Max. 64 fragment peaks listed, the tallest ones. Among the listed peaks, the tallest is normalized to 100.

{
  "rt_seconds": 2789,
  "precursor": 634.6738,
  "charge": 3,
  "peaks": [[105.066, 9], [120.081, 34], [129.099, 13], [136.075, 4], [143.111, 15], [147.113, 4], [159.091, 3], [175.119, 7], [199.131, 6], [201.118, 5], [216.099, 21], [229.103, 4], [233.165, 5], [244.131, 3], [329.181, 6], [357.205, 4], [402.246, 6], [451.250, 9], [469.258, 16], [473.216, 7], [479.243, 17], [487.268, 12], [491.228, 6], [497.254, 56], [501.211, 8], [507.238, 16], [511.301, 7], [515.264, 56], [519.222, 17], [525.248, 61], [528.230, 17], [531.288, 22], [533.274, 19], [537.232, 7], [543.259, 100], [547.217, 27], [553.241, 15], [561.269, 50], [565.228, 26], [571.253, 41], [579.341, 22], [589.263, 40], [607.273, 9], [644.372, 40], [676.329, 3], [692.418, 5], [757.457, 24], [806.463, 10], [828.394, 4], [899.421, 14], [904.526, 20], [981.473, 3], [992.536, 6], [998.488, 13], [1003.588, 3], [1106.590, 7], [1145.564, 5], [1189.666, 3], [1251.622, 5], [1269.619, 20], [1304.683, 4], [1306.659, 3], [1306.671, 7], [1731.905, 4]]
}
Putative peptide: AVNNAKDGEVFLLENLR
Probability correct: 0.99
Close rivals: none in contention
Mods: none | Formula: C83H136N24O27 | Theoretical neutral mass: 1901.0007 Da | Mass error: -0.6 ppm | Explained intensity: 19% | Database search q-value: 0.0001 | Measured neutral mass: 1901.000 Da | Stretches of unproven order: A1-V2, N3-K6, G8-E9, N15-L16
Fragment matches: immonium F 120.081; y1 175.119; y3 402.246; y4 531.288; y5 644.372; y6 757.457; b9 899.421; y7 904.526; b10 998.488; y8 1003.588; b11 1145.564; y10 1189.666; y11 1304.683; y15 1731.905

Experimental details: The proteins underwent trypsin digestion.